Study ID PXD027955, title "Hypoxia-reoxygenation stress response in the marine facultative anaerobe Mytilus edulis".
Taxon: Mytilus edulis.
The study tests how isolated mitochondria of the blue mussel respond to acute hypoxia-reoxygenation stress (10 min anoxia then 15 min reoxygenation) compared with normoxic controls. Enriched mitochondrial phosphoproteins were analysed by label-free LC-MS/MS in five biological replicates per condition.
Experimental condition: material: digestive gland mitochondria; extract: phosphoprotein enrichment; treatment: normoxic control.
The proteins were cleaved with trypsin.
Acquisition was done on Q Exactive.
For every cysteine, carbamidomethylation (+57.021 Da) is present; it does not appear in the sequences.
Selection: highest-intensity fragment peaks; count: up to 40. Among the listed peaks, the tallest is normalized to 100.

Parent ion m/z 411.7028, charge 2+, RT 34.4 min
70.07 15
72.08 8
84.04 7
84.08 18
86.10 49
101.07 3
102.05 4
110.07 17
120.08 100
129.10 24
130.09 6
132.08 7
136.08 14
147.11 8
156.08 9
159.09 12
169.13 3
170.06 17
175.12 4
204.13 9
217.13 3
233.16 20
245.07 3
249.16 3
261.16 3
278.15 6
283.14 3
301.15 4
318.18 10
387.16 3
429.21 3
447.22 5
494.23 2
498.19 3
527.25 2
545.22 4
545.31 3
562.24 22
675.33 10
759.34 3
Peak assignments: 147.11 is y_1, 204.13 is y_2, 318.18 is y_3, 447.22 is y_4, 562.24 is y_5, 675.33 is y_6, 261.16 is b_2, 129.10 is y_1-H2O, 130.09 is y_1-NH3, 301.15 is y_3-NH3, 429.21 is y_4-H2O, 545.22 is y_5-NH3, 233.16 is a_2, 245.07 is DE internal, 84.04 is imm(E-H2O), 84.08 is imm(K-NH3), 86.10 is imm(L/I), 102.05 is imm(E), 120.08 is imm(F)
Leading candidate: FLDENGK 0.99
Modified residues: none | Calculated mass: 821.3919 Da | Matched intensity: 69% | Backbone bonds with an ion: 6 of 6 | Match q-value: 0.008 | Precursor neutral mass: 821.391 Da